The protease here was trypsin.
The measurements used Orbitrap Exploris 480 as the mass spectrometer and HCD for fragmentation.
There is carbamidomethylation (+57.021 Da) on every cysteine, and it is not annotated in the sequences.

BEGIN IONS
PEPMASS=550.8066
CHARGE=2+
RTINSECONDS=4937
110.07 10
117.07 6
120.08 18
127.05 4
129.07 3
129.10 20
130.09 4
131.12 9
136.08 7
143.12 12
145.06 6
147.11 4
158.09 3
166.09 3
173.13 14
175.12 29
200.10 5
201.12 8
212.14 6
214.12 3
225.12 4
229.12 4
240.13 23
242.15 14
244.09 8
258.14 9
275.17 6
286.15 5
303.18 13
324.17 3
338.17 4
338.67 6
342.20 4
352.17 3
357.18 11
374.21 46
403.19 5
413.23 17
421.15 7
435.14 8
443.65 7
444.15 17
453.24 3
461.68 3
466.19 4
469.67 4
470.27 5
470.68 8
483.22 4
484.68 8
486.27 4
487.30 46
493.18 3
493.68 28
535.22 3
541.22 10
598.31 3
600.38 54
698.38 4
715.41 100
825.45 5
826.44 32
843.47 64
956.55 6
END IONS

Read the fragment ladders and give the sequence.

Converting the precursor at m/z 550.8066 (2+) to neutral mass gives 1099.599 Da.

y ions in order from the C-terminus, measured from water plus a proton (19.018):
y1 175.12: +156.10 = R
y2 303.18: +128.06 = Q
y3 374.21: +71.03 = A
y4 487.30: +113.09 = L/I
y5 600.38: +113.08 = L/I
y6 715.41: +115.03 = D
y7 843.47: +128.06 = Q
y8 956.55: +113.08 = L/I
Step from the last y ion to MH+: 144.06 = a gap (could be G + S, in either order)

b ions read from the N-terminal end; the starting point is a proton (1.007):
b2 145.06: +144.05 = a gap (could be G + S, in either order)
b3 258.14: +113.08 = L/I

Sequence with mass gaps: {144.05}LQDLLAQR. Mass does not tell L from I, so L stands for either.

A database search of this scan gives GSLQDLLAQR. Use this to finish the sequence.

144.05 Da is GS, whose residues add up to 144.053.
Peptide mass: 1099.599 Da (calculated).

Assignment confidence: very strong
Peak identities: 117.07 (a2), 127.05 (b2-H2O), 145.06 (b2), 158.09 (y1-NH3), 173.13 (internal-SL-CO), 175.12 (y1), 200.10 (internal-AQ), 201.12 (internal-SL), 229.12 (internal-DL), 240.13 (b3-H2O), 242.15 (internal-LQ), 244.09 (internal-QD), 258.14 (b3), 286.15 (y2-NH3), 303.18 (y2), 342.20 (internal-DLL), 357.18 (internal-LQD), 374.21 (y3), 413.23 (y7-H2O++), 470.27 (y4-NH3), 483.22 (b5-H2O), 487.30 (y4), 600.38 (y5), 698.38 (y6-NH3), 715.41 (y6), 825.45 (y7-H2O), 826.44 (y7-NH3), 843.47 (y7), 956.55 (y8)